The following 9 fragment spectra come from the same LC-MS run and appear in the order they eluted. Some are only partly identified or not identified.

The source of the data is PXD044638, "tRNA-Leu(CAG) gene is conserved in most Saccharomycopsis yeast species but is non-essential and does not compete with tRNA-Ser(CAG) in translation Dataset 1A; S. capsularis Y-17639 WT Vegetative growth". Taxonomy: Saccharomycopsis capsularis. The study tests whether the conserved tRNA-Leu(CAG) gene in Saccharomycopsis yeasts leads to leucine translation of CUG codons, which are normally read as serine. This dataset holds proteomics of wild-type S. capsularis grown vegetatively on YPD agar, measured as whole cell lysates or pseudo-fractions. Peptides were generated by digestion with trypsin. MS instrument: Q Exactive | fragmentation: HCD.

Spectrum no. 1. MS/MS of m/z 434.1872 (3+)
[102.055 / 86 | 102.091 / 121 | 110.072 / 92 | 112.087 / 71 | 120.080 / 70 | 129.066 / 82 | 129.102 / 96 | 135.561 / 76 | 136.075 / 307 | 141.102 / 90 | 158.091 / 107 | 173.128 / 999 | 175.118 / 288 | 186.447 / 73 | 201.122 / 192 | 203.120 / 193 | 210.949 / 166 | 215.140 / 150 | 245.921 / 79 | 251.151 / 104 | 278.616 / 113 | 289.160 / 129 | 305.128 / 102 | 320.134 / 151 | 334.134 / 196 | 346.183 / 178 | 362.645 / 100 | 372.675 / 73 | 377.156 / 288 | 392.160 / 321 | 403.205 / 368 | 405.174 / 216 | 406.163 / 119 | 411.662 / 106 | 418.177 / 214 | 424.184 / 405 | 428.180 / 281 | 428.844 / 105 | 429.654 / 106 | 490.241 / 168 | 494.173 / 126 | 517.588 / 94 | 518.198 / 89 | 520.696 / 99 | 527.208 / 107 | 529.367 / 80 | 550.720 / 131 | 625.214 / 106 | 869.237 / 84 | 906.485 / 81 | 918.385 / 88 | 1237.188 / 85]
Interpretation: SLLEGEGSSGGGGR with a potassium ion in place of a proton (+37.956 Da); the site is not settled
Chance of being right: 90%
Source protein: Keratin, type I cytoskeletal 10 (KRT10, P13645) | Measured neutral mass: 1299.540 Da
Peak labels: 102.06 E immonium, 112.09 R-NH3 immonium, 158.09 y1-NH3, 173.13 a2, 175.12 y1, 201.12 b2, 289.16 y3, 346.18 y4, 403.21 y5, 405.17 y13+++, 428.18 precursor-H2O+++, 429.65 y10++, 490.24 y6, 494.17 y11++, 550.72 y12++

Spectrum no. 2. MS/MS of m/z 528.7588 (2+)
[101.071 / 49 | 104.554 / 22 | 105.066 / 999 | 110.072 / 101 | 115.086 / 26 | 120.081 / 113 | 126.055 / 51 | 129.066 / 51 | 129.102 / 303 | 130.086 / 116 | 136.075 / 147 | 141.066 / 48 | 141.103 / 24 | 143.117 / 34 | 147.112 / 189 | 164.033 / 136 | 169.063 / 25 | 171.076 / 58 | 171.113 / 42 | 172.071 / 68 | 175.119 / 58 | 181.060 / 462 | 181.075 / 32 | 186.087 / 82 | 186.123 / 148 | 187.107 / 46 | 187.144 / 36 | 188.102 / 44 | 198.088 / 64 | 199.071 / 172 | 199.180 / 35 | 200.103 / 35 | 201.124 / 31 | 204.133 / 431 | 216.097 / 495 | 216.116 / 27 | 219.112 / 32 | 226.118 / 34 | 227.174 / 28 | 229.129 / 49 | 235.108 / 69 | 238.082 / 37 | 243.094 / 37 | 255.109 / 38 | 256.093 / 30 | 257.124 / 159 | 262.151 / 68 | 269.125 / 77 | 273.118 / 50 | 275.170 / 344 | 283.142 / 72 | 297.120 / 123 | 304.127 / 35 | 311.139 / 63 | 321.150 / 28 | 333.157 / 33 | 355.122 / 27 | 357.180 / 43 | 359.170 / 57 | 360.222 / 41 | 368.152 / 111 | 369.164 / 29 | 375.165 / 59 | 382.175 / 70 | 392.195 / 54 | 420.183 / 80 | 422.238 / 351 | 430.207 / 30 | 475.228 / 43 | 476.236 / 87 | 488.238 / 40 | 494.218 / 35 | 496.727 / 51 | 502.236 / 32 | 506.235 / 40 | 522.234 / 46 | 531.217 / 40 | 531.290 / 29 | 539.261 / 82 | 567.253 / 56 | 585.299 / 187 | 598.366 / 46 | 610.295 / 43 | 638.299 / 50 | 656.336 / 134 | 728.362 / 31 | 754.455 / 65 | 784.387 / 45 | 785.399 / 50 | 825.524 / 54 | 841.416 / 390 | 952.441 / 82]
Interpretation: SQGGAAYFAGK
Chance of being right: 99%
PTMs: none | Source protein: Fructose-bisphosphate aldolase (DASC09_045880, A0AAV5QQR6) | Measured neutral mass: 1055.503 Da
Peak labels: 101.07 Q immonium, 120.08 F immonium, 129.10 y1-H2O, 130.09 y1-NH3, 136.08 Y immonium, 147.11 y1, 186.09 internal GGA, 186.12 y2-H2O, 187.11 y2-NH3, 188.10 a2, 198.09 b2-H2O, 199.07 b2-NH3, 200.10 internal GAA, 204.13 y2, 216.10 b2, 255.11 b3-H2O, 256.09 b3-NH3, 257.12 internal GGAA, 273.12 b3, 275.17 y3, 382.18 internal AYF, 422.24 y4, 585.30 y5, 656.34 y6, 841.42 y9, 952.44 y10-NH3

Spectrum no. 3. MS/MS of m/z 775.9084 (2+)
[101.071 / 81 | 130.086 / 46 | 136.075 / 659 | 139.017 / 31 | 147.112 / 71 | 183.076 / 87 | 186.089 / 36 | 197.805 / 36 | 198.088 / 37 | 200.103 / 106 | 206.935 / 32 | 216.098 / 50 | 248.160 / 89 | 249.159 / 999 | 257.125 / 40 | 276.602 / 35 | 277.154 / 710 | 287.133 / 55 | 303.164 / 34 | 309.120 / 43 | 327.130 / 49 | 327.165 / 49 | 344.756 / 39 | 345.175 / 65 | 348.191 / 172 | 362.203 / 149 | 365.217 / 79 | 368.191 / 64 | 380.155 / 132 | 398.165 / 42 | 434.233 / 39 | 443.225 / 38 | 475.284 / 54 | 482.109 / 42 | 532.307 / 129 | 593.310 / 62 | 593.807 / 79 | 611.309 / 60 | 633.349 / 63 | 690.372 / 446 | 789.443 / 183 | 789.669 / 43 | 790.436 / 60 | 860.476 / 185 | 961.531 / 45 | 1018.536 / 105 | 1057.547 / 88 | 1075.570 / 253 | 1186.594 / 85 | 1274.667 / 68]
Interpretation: C[+57.0215]LAQGGTAVGTGLNTK via the M+3 peak
Chance of being right: 90%
PTMs: carbamidomethylation on C1 | Source protein: fumarate hydratase (DASC09_044990, A0AAV5QR16) | Measured neutral mass: 1549.802 Da (M+3 peak)
Peak labels: 101.07 Q immonium, 130.09 y1-NH3, 147.11 y1, 198.09 internal GGT-H2O, 216.10 internal GGT, 248.16 y2, 257.13 internal AQG, 287.13 internal GGTA, 345.18 y3-NH3, 362.20 y3, 475.28 y4, 532.31 y5, 593.31 y13-H2O++, 593.81 y13-NH3++, 633.35 y6, 690.37 y7, 789.44 y8, 860.48 y9, 961.53 y10, 1018.54 y11, 1057.55 y12-H2O, 1075.57 y12, 1186.59 b13, 1274.67 y14

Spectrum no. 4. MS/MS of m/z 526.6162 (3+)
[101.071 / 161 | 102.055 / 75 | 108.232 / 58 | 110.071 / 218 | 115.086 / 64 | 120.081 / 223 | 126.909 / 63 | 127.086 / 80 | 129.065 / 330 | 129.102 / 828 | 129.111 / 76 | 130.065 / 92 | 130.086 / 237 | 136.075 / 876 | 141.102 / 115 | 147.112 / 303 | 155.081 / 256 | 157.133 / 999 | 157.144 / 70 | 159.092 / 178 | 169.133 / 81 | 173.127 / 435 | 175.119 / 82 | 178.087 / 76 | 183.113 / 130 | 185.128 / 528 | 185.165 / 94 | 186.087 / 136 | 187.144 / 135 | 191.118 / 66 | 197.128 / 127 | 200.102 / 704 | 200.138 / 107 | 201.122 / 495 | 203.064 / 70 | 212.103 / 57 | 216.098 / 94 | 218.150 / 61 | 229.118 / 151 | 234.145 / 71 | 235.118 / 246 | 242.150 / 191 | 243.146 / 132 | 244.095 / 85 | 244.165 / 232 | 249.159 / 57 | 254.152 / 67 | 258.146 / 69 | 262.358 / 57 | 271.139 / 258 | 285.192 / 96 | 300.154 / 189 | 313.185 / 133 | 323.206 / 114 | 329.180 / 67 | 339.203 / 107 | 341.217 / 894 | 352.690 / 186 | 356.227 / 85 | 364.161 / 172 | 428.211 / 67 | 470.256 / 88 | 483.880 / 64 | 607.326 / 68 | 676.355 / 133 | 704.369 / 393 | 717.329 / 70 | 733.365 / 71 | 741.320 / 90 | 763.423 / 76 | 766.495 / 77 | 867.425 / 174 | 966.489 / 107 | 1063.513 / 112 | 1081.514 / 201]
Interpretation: unassigned
Measured neutral mass: 1576.827 Da

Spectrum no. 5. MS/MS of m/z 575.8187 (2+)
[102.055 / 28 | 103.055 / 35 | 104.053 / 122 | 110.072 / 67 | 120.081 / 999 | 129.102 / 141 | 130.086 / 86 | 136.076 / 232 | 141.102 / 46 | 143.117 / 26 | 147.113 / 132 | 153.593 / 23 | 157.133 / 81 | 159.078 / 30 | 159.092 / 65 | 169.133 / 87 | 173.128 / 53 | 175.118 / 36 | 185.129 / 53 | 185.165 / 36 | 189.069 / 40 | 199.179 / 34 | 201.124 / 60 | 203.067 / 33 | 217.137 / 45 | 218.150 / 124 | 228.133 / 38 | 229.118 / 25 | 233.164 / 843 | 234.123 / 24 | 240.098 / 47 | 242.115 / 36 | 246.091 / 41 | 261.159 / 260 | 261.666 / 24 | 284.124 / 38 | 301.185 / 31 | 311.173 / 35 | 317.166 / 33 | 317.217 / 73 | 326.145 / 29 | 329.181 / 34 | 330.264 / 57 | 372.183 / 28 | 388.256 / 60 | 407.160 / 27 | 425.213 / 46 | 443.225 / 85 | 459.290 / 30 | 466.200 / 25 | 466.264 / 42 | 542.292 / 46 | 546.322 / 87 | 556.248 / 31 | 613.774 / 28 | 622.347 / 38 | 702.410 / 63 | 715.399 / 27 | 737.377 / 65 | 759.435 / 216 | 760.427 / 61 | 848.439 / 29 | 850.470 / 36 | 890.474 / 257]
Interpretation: FLMGGVSAAVAK
Chance of being right: 99%
PTMs: none | Source protein: ADP/ATP translocase (DASC09_022960, A0AAV5QJW1) | Measured neutral mass: 1149.623 Da
Peak labels: 104.05 M immonium, 120.08 F immonium, 129.10 y1-H2O, 130.09 y1-NH3, 147.11 y1, 159.08 internal SA, 189.07 internal MG, 201.12 y2-NH3, 218.15 y2, 233.16 a2, 246.09 internal MGG, 261.16 b2, 317.22 y3, 329.18 internal VSAA, 388.26 y4, 459.29 y5, 546.32 y6, 702.41 y8, 759.44 y9, 890.47 y10

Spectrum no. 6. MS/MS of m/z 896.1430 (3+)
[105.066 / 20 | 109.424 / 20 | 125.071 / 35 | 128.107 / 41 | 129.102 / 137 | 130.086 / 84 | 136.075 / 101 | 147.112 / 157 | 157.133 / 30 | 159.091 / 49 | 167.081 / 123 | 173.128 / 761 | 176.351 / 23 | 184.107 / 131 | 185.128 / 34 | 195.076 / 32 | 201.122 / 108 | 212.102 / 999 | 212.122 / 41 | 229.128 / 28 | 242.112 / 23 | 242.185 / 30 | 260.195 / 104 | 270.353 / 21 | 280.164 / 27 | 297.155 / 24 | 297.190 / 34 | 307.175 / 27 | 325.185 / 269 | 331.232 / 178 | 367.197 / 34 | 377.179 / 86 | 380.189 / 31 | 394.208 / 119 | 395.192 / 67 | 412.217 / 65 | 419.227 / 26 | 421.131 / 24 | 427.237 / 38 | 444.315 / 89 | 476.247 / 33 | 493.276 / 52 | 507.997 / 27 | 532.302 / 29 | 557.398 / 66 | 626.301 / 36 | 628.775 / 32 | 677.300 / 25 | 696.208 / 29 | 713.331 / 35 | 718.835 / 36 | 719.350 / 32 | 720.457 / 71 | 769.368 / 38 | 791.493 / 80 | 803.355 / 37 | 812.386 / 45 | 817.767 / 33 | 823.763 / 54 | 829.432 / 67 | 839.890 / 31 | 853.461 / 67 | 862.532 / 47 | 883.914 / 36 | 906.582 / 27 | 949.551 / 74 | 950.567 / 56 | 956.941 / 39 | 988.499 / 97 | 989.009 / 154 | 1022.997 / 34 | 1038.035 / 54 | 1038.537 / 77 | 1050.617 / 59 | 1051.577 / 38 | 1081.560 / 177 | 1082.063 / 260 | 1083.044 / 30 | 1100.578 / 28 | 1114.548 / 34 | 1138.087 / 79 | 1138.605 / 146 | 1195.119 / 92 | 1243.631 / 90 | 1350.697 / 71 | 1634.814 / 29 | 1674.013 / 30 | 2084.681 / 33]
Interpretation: unassigned
Measured neutral mass: 2685.407 Da

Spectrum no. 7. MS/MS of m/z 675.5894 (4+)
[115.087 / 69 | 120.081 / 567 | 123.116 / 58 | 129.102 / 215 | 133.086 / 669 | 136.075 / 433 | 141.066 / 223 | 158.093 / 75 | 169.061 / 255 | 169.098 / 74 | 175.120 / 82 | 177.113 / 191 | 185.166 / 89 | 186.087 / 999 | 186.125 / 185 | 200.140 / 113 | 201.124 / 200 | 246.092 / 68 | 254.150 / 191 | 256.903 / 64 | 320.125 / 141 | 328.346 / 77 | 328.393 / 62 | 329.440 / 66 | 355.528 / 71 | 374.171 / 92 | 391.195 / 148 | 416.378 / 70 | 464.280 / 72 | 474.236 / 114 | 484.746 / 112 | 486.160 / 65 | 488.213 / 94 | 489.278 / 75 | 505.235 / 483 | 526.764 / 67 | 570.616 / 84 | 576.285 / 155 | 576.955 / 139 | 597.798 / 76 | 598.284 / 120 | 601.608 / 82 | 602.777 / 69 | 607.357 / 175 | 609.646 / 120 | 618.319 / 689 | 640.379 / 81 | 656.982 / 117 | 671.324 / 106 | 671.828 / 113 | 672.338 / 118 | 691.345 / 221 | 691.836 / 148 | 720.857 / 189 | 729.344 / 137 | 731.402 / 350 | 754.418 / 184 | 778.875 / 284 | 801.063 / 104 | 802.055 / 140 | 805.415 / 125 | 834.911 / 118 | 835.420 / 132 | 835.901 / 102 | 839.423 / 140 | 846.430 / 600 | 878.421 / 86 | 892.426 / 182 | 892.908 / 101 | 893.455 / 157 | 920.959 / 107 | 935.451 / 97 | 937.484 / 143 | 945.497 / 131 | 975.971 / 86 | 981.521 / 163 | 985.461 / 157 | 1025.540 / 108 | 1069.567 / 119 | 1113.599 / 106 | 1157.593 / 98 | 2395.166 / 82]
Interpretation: ANIDGFLVGGASLKPEFVDIINSRE, carrying a calcium ion in place of two protons (+37.947 Da) at an undetermined site
Chance of being right: 40%
Measured neutral mass: 2698.328 Da
Peak labels: 120.08 F immonium, 158.09 a2, 169.06 b2-NH3, 186.09 b2, 320.13 internal DGF, 391.20 y3, 488.21 y4-NH3, 505.24 y4, 618.32 y5, 671.32 precursor-NH3++++, 731.40 y6, 801.06 y22+++, 846.43 y7, 935.45 y17++, 945.50 y8, 975.97 b19-H2O++

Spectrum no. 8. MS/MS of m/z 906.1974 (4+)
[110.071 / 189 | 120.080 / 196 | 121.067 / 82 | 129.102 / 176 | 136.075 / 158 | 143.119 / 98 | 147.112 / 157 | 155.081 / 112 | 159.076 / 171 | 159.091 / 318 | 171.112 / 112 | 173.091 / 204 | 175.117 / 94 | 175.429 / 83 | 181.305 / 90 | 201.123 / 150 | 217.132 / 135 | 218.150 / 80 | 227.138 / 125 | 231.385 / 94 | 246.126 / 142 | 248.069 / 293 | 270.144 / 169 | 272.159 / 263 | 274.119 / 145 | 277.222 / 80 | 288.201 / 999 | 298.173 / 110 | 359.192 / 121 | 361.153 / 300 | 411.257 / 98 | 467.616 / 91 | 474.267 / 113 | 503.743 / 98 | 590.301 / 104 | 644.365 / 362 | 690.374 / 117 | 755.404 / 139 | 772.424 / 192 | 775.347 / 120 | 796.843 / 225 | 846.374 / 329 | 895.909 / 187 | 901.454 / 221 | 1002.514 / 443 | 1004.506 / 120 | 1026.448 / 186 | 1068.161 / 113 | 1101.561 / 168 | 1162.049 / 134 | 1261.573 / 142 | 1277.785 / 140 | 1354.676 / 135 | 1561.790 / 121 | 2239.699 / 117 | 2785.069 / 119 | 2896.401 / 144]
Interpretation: TGISC[+57.0215]VVPFASHVDQTEHDLDVIVTEQGLADLR
Chance of being right: 90%
PTMs: carbamidomethylation on C5 | Source protein: Acetyl-CoA hydrolase (DASC09_051350, A0AAV5QSB4) | Measured neutral mass: 3620.760 Da
Peak labels: 110.07 H immonium, 120.08 F immonium, 159.08 b2, 175.12 y1, 272.16 b3, 288.20 y2, 359.19 b4, 361.15 internal ISC[+57.0215], 474.27 y4, 644.37 y6, 755.40 y7-NH3, 772.42 y7, 901.45 y8, 1002.51 y9

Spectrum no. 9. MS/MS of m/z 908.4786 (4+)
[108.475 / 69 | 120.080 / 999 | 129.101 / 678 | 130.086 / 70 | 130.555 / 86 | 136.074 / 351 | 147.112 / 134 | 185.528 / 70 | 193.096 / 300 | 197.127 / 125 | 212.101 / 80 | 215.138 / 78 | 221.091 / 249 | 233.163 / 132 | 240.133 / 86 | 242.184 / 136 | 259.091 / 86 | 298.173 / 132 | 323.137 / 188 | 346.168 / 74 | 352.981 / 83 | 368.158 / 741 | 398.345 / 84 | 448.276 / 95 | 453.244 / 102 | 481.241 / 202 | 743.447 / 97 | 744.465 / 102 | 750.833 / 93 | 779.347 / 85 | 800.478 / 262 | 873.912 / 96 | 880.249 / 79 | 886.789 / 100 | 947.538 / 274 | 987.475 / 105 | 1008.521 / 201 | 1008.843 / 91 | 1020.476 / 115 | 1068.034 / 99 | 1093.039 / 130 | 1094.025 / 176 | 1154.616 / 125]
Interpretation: GYFIKPTVFGDVTENM[+15.9949]QIVREEIFGPVVSLTK via the M+1 peak
Chance of being right: 45%
Other candidates: GYFIKP[+15.9949]TVFGDVTENMQIVREEIFGPVVSLTK via the M+1 peak (confidence 10%)
Same sequence; the site is what is uncertain.
Measured neutral mass: 3629.885 Da (M+1 peak)
Peak labels (best match): 120.08 F immonium, 129.10 y1-H2O, 130.09 y1-NH3, 136.07 Y immonium, 147.11 y1, 193.10 a2, 197.13 internal PV, 215.14 internal LT, 221.09 b2, 242.18 internal IK, 259.09 internal EE, 298.17 internal PTV, 368.16 b3, 448.28 y4, 453.24 a4, 481.24 b4, 800.48 y8, 947.54 y9, 1020.48 b18-NH3++